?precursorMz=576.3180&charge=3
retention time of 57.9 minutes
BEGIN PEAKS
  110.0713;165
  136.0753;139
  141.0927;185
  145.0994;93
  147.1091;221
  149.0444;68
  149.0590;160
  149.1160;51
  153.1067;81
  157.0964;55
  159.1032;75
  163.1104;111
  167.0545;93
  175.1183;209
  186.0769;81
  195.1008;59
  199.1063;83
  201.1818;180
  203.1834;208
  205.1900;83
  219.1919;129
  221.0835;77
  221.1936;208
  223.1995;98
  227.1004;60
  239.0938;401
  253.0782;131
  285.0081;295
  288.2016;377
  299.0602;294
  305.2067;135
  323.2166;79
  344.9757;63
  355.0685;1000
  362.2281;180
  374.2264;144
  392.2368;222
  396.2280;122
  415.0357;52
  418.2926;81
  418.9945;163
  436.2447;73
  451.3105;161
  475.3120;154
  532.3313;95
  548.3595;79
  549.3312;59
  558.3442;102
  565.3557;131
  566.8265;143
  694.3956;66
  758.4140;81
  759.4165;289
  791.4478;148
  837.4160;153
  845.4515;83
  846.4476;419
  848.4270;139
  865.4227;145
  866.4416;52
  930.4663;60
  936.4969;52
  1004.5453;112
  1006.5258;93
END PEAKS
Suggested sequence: [+304.2054]-MIC[+57.0215]AGVPEGGK[+304.2054]
Posterior probability: 90%
Could also be: none in contention
Mods: an iTRAQ 8-plex tag on the N-terminus, carbamidomethylation on C3 and an iTRAQ 8-plex tag on K11; Chemical formula: C60[13C]14H127N19[15N]2O21S2; Calculated mass: 1725.9367 Da; Error: -2.6 ppm; Explained intensity: 11%; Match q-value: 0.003; Observed mass: 1725.932 Da
Explained peaks: 451.31 -> y1; 565.36 -> y3; 694.40 -> y4; 791.45 -> y5; 396.23 -> y5 2+; 436.24 -> b1; 549.33 -> b2; 837.42 -> b5; 305.21 -> tag ion

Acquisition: Origin (species): Penaeus vannamei. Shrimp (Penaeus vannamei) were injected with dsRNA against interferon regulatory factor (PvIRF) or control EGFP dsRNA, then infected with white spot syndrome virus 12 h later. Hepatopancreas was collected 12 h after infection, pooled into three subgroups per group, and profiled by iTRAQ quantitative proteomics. Sample details: material: hepatopancreas; treatment: white spot syndrome virus infection; time: 12 h post infection. For digestion, trypsin was used. Instrument used: Q Exactive HF.